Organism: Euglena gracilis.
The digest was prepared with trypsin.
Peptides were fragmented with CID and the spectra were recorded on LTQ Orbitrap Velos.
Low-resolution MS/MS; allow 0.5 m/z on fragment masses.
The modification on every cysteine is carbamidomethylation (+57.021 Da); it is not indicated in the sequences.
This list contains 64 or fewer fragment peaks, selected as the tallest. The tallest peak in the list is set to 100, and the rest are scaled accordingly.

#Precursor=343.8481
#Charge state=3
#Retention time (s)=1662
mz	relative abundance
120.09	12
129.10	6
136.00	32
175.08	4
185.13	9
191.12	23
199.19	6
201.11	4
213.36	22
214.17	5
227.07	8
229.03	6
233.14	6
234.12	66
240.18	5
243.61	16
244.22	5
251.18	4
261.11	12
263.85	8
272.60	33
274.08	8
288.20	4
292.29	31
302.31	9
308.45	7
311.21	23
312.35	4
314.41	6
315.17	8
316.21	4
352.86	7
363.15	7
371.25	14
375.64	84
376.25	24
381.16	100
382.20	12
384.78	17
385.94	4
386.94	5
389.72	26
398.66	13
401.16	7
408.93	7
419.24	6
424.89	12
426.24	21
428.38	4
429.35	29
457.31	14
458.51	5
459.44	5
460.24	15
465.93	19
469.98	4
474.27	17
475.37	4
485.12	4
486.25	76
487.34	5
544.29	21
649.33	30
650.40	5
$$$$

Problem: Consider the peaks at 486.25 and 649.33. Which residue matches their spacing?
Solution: For a gap of 163.08, the match is tyrosine (Y), with residue mass 163.06.

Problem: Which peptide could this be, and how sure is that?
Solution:
  KEIDYFSK (0.98)

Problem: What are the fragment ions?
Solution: 120.09 (F immonium); 129.10 (y1-H2O+); 136.00 (Y immonium); 191.12 (y3++); 234.12 (y2+); 240.18 (b2-H2O+); 243.61 (b4++); 272.60 (y4++); 371.25 (b3+); 381.16 (y3+); 382.20 (y3+ 13C); 389.72 (b6-H2O++); 398.66 (b6++); 486.25 (b4+); 487.34 (b4+ 13C); 544.29 (y4+); 649.33 (b5+); 650.40 (b5+ 13C)

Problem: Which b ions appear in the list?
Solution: b3, b4, b5 and b6.